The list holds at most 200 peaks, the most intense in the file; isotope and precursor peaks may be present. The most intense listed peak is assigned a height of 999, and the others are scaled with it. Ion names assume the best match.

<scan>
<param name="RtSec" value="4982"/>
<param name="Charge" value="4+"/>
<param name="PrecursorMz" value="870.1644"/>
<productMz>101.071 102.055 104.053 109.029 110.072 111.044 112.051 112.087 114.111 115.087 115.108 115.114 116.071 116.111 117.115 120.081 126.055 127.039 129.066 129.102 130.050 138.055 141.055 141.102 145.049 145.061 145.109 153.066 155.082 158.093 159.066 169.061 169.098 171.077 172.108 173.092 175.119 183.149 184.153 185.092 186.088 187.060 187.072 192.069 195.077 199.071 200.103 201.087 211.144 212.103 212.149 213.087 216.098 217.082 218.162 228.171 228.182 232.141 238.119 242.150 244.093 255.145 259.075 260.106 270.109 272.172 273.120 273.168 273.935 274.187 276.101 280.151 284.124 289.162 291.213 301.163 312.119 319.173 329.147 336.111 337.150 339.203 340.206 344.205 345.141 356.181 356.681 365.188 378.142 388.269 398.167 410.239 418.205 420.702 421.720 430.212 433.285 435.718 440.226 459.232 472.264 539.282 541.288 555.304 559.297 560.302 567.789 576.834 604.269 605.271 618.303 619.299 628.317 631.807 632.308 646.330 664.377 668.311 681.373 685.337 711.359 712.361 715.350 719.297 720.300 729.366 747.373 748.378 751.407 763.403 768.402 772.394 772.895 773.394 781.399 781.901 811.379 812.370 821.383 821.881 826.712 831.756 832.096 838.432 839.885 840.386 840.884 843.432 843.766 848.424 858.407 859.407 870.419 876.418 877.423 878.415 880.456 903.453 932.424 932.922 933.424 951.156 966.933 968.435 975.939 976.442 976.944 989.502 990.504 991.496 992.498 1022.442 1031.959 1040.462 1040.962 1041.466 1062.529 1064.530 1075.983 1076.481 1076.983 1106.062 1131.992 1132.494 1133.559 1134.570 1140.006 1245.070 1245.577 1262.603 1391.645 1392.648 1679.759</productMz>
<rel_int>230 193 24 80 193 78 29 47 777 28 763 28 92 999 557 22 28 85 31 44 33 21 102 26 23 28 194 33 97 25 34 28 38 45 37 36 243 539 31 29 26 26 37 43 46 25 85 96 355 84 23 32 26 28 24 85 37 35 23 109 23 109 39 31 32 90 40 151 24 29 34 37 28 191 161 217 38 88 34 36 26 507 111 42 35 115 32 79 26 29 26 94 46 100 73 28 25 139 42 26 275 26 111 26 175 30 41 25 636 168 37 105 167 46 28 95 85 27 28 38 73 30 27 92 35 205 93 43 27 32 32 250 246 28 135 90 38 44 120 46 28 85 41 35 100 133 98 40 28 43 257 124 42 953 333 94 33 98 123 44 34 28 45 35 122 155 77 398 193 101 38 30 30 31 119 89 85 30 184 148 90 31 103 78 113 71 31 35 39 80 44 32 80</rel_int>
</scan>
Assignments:
175.119  y1
289.162  y2
418.205  y3
604.269  y5
719.297  y6
991.496  y7
1062.529  y8
1133.559  y9
1262.603  y10
631.807  y10++
1391.645  y11
811.379  y13++
839.885  y14++
932.424  y16++
975.939  y17++
1040.462  y18++
1075.983  y19++
1140.006  y20++
1245.070  y22++
273.168  b1
344.205  b2
472.264  b3
559.297  b4
646.330  b5
747.373  b6
876.418  b7
989.502  b8
158.093  y1-NH3
966.933  y17-H2O++
1031.959  y18-NH3++
541.288  b4-H2O
628.317  b5-H2O
729.366  b6-H2O
858.407  b7-H2O
848.424  a7
145.061  int SG
169.061  int GE-H2O
172.108  int AQ-CO
173.092  int AE-CO
183.149  int IP-CO
186.088  int GQ
187.072  int GE
199.071  int ES-H2O
200.103  int AQ
201.087  int AE
211.144  int IP
216.098  int QS
217.082  int ES
242.150  int LQ
244.093  int EN
273.120  int SGQ
329.147  int QAE
339.203  int PLQ
345.141  int AESG
410.239  int PLQA
539.282  int PLQAE
101.071  Imm-Q
102.055  Imm-E
112.087  Imm-R-NH3
145.109  cleaved tag
114.111  tag reporter
115.108  tag reporter
115.114  tag reporter
116.111  tag reporter
117.115  tag reporter
184.153  int IP-CO iso1
212.149  int IP iso1
340.206  int PLQ iso1
560.302  b4 iso1
605.271  y5 iso1
632.308  y10++ iso1
720.300  y6 iso1
748.378  b6 iso1
840.386  y14++ iso1
840.884  y14++ iso2
859.407  b7-H2O iso1
877.423  b7 iso1
932.922  y16++ iso1
933.424  y16++ iso2
976.442  y17++ iso1
976.944  y17++ iso2
990.504  b8 iso1
992.498  y7 iso1
1076.481  y19++ iso1
1076.983  y19++ iso2
1134.570  y9 iso1
1245.577  y22++ iso1
1392.648  y11 iso1
Best match: [iTRAQ4plex]-QAQSSTEIPLQAESGQGTEEEAAK[iTRAQ4plex]DGEENR - 0.99
Protein match: A-kinase anchor protein 12 (Akap12, Q9WTQ5) | Protein positions: 231-260 | Taxon: Mus musculus | Order taken from the database: P9-L10, G15-Q16, T18-E19, G26-E27

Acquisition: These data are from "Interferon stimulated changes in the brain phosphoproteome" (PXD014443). Species sampled: Mus musculus. Recorded for this sample: material: primary astrocytes; extract: singly phosphorylated peptides; fraction: 2. The digesting enzyme was trypsin. The data come from Q Exactive.